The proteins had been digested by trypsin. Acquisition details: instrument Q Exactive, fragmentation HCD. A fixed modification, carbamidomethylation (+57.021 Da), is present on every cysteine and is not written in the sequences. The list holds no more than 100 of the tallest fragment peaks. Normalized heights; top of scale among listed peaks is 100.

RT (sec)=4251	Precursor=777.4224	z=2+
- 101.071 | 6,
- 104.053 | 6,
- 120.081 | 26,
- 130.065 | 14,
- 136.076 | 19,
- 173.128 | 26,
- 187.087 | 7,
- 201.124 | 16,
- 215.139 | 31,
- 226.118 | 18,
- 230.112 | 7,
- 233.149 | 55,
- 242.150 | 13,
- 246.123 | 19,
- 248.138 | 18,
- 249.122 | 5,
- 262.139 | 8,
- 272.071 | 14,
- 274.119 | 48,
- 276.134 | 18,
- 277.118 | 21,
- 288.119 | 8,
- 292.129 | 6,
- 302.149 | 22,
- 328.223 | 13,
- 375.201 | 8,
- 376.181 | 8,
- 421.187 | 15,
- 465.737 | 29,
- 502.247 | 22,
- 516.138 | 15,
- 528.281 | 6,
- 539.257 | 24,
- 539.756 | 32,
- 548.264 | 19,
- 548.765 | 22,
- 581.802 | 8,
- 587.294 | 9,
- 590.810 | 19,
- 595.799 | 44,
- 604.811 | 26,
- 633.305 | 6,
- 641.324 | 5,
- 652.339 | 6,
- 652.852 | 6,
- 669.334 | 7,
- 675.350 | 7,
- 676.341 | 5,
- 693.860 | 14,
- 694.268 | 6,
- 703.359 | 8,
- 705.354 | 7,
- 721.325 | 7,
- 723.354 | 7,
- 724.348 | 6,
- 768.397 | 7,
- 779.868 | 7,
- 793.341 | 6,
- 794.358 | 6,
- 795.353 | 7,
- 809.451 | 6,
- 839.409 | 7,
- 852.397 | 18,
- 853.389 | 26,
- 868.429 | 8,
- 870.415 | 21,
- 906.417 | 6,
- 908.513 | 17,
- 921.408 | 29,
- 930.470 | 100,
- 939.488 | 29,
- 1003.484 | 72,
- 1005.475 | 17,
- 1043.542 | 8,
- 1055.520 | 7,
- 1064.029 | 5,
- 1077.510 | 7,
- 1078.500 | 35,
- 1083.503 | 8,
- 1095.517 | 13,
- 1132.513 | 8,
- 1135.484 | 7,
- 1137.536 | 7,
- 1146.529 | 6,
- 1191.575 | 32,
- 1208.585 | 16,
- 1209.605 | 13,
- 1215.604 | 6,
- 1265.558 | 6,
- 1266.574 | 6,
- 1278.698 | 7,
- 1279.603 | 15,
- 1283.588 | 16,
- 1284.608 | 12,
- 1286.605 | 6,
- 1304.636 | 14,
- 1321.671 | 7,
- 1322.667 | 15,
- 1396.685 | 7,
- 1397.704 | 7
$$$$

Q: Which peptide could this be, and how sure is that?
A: QFVEQHTPQLLTL
How sure: very strong

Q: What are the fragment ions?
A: a_1 at 101.071, imm F at 120.081, y_2-18 at 215.139, y_2 at 233.149, a_2 at 248.138, b_2 at 276.134, y_3-18 at 328.223, b_3 at 375.201, b_6-18^2 at 376.181, b_9-18^2 at 539.257, b_9-17^2 at 539.756, b_9^2 at 548.264, b_9^2 iso1 at 548.765, y_10-17^2 at 581.802, b_10-18^2 at 595.799, b_10^2 at 604.811, b_11-18^2 at 652.339, b_12-17^2 at 703.359, b_7-18 at 852.397, b_7-17 at 853.389, b_7 at 870.415, b_9-18 at 1077.510, b_9-17 at 1078.500, b_9 at 1095.517, b_10-17 at 1191.575, y_11 at 1278.698, b_11 at 1321.671

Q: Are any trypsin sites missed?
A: No missed cleavages.

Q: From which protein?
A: Pulmonary surfactant-associated protein B (SFTPB, P07988), residues 337 to 349.